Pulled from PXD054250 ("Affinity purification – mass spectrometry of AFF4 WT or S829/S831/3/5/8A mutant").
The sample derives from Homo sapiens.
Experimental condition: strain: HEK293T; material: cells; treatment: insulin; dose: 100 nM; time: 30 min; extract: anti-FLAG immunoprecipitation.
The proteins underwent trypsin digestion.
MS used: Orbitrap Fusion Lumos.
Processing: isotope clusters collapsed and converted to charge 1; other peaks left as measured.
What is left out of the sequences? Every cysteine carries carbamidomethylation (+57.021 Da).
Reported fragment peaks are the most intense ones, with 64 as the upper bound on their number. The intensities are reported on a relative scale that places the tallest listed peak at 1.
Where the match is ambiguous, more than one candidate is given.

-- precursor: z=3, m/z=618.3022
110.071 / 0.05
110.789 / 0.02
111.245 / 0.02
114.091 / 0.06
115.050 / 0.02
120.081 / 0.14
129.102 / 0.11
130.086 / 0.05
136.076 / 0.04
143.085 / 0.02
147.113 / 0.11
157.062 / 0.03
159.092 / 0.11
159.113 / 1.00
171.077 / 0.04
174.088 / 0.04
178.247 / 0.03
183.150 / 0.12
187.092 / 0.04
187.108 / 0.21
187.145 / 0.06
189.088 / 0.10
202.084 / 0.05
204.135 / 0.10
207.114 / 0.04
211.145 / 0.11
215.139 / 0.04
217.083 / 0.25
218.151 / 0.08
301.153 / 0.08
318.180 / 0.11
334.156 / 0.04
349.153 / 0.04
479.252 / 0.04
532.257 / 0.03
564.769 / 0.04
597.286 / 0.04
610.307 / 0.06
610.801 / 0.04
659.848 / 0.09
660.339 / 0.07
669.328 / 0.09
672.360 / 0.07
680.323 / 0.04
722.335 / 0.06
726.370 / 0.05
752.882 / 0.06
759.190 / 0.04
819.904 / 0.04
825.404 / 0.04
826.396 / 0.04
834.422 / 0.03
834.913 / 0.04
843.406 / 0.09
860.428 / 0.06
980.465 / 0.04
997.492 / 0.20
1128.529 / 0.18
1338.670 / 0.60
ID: none found
Measured neutral mass: 1851.885 Da